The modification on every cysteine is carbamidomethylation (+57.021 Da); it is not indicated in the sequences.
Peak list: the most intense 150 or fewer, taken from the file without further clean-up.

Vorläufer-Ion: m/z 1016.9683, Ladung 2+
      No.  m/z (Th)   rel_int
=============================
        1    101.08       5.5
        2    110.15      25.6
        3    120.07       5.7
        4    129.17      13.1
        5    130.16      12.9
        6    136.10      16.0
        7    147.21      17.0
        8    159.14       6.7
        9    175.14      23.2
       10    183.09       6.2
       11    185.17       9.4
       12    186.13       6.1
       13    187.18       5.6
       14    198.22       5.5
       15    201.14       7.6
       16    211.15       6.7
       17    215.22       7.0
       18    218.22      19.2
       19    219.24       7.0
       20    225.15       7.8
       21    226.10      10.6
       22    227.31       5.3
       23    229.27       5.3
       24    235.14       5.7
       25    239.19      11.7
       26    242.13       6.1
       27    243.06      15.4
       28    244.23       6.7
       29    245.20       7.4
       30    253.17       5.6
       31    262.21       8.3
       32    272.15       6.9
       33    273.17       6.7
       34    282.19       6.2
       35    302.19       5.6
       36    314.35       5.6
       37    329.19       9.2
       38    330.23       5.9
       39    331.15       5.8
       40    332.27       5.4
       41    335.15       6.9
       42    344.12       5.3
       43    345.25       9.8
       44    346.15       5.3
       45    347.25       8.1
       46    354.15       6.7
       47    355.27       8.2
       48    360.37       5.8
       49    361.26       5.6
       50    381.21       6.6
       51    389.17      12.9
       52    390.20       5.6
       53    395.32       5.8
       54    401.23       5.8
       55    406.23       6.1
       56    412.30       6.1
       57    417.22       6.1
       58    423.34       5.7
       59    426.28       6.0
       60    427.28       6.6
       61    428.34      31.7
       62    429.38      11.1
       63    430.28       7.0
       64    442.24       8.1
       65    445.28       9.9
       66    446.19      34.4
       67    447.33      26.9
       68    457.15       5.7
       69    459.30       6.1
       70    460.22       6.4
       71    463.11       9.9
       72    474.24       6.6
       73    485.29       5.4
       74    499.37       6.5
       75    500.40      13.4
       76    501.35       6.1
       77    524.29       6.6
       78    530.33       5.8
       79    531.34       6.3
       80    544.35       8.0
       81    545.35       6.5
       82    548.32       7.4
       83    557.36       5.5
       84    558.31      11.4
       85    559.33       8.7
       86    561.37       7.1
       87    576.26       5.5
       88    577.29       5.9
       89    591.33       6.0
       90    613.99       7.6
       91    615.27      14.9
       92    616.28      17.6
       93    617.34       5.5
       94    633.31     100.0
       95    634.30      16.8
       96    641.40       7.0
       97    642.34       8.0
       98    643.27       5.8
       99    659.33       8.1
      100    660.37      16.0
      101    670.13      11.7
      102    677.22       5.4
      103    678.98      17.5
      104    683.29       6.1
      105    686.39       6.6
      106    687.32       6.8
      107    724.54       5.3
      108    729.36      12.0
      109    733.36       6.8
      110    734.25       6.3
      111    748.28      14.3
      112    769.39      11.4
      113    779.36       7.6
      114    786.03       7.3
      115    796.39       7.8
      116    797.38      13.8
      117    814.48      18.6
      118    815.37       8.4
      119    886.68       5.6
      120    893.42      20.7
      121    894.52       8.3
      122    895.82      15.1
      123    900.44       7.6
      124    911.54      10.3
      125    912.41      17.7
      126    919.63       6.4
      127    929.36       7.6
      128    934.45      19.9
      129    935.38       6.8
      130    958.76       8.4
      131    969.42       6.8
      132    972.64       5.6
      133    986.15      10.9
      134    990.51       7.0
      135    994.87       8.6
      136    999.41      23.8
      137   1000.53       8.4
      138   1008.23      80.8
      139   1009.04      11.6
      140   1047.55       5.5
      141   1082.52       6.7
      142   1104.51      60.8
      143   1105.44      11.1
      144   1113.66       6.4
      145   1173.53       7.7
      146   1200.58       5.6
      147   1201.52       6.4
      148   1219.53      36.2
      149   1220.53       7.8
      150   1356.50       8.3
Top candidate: QNYGLTHN(deam)GIWDWGQSR (99%)
Calculated mass: 2031.9187 Da; Matched intensity: 48%
Fragment assignments: y5 at 633.31; prec-H2O^2 at 1008.23; y9 at 1104.51; y10 at 1219.53; b4-NH3 at 446.19; Imm-H at 110.15; y1 at 175.14; y7 at 934.45; b7 or y14^2 at 814.48; b8-NH3 at 912.41; y5-NH3 at 616.28; y11^2 at 678.98; y5 iso1 at 634.30; Imm-Y at 136.10; b6-NH3 at 660.37; b2 at 243.06; y15^2 at 895.82; y5-H2O at 615.27; y6 at 748.28; b7-NH3 at 797.38; b3-NH3 at 389.17; y12^2 at 729.36; b5-H2O at 558.31; y9 iso1 at 1105.44; b2-NH3 at 226.10; b4 at 463.11; b4-H2O at 445.28; y11 at 1356.50; y2 at 262.21; b6-H2O at 659.33; b2-H2O at 225.15; y10 iso1 at 1220.53; b7-H2O at 796.39; b8 at 929.36; a5 at 548.32; b9-NH3 at 969.42; y7 iso1 at 935.38; b10-NH3 at 1082.52; Imm-W at 159.14; y10-H2O at 1201.52; b3 at 406.23; y3 at 390.20; b5 at 576.26; y8 at 1047.55; y5-NH3 iso1 at 617.34; a1 at 101.08

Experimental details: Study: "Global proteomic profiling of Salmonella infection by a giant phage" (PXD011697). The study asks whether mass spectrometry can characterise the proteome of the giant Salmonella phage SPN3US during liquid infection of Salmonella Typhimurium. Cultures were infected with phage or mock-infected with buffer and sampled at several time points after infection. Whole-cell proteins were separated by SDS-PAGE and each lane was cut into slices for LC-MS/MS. Conditions of this sample: organism: Salmonella enterica serovar Typhimurium; material: cells; medium: M9CA medium with glucose. Protease: trypsin. These spectra were measured on Orbitrap Fusion Lumos. The fragment scans are low resolution (about ±0.5 m/z).